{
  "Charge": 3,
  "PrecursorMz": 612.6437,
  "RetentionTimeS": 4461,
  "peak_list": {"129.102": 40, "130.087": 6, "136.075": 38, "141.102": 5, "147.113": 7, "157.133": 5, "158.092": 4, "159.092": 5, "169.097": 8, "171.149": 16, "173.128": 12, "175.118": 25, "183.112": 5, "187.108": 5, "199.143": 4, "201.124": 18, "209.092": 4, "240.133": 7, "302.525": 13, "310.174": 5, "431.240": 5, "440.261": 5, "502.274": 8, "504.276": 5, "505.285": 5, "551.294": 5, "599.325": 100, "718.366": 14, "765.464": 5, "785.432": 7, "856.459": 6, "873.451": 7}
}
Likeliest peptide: MSALLDSYVASVPAQQR
Match confidence: very likely
PTMs: none | Theoretical neutral mass: 1834.9247 Da | Intensity explained: 54% | Neutral mass: 1834.909 Da | Residues the ladder does not order: M1-V9, S11-V12
Peak assignments: y5 599.325, immonium Y 136.075, y1 175.118, int PA 169.097, y4 502.274, y7 785.432, y8 856.459, int SV 187.108, y10-NH3^2 551.294, int PA-CO 141.102, y3 431.240, y1-NH3 158.092

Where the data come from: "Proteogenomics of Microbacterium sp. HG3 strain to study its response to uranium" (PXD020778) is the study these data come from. Sample origin: Microbacterium sp. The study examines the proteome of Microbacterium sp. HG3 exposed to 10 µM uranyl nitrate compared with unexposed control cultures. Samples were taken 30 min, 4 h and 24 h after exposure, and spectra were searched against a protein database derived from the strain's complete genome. Conditions of this sample: strain: HG3. The proteins were cleaved with trypsin. Instrument for these spectra: Q Exactive HF.